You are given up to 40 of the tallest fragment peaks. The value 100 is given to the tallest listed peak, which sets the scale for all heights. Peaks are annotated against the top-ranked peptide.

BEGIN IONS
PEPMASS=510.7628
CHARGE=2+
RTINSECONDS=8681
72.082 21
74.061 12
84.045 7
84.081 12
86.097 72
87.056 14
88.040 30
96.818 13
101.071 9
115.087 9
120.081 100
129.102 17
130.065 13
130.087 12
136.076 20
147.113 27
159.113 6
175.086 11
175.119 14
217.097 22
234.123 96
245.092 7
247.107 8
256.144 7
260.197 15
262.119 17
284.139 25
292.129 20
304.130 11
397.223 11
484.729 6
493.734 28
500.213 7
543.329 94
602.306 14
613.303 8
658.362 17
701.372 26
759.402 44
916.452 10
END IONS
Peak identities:
y1 147.113
y2 260.197
y4 543.329
y6 759.402
b2 262.119
y1-18 129.102
y1-17 130.087
b2-17 245.092
a1 87.056
a2 234.123
internal PW-28 256.144
internal PW 284.139
internal PWI 397.223
internal TDPW 500.213
imm T 74.061
imm K-17 84.081
imm L/I 86.097
imm D 88.040
imm F 120.081
Putative peptide: NFTDPWIK
Confidence in the match: very strong
Other possibilities: none
Mods: none
Error: +3.3 ppm
Explained intensity: 68%
Cleavages seen: 4 of 7
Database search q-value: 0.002
Precursor neutral mass: 1019.511 Da
Peptide ends: one end was not made by the enzyme

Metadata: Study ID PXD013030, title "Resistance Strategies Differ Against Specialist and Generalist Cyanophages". Sample details: organism: Synechococcus; treatment: uninfected. Enzymatic digestion was performed using trypsin. Acquisition details: instrument Q Exactive, fragmentation HCD.